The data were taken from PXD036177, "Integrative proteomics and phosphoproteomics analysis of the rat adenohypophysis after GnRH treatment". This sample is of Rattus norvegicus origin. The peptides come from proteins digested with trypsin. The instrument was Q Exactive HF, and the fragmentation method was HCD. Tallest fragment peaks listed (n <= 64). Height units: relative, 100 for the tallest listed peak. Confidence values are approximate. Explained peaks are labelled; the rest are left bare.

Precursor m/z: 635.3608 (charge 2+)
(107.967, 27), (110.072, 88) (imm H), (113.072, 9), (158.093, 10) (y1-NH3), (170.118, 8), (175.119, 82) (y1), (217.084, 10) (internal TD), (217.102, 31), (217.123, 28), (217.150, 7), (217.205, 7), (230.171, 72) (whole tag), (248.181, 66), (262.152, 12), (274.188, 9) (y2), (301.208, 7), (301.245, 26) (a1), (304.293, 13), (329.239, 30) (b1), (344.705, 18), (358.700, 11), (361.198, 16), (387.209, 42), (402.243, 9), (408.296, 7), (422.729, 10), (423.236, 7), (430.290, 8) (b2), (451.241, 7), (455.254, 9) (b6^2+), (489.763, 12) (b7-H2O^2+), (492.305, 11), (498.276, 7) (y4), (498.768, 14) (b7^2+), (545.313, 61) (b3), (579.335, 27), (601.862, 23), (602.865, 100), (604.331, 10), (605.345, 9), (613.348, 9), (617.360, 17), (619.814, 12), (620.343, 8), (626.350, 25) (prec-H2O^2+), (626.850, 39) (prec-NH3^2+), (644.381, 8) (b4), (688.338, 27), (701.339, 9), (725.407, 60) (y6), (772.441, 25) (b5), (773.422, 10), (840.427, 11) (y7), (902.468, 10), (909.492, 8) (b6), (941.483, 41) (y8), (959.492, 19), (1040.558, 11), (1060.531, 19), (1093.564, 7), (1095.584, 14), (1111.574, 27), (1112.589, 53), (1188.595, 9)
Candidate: [TMT6plex]-VTDVQHSVR
Probability correct: 0.99
Lower-ranked matches: -
Formula: C51[13C]4H93N16[15N]O17
Monoisotopic mass: 1268.7040 Da
Intensity explained: 46%
Bond coverage: 8 of 8
Precursor neutral mass: 1268.707 Da
Order taken from the database: none